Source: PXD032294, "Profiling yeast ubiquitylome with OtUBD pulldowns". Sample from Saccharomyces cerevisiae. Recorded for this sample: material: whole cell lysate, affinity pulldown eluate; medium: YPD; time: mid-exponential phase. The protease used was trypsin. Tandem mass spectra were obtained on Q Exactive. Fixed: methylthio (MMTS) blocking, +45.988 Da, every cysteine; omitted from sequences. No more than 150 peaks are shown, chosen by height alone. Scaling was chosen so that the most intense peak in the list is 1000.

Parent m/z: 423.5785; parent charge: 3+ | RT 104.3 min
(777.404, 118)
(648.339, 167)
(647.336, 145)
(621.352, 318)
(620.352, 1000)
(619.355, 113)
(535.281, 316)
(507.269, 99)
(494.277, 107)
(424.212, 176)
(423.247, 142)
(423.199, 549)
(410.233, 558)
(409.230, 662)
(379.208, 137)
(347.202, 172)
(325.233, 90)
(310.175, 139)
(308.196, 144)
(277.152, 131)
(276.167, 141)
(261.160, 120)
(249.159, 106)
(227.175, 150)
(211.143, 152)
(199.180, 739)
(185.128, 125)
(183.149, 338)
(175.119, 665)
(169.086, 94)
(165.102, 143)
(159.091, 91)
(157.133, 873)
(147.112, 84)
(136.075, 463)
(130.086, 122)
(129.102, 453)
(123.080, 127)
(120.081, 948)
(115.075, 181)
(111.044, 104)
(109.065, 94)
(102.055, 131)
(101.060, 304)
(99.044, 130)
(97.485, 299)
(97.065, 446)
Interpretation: AIPPLLESTATR
Certainty: 99%
Modified residues: none
Precursor error: +0.1 ppm
Intensity explained: 23%
Backbone bonds with an ion: 7 of 11
Peak assignments: y1 at 175.119; y2 at 276.167; y3 at 347.202; y5 at 535.281; y7 at 777.404; y9^2 at 494.277; b2 at 185.128; y3-18^2 at 165.102; a2 at 157.133; int(IPP) at 308.196; E immonium at 102.055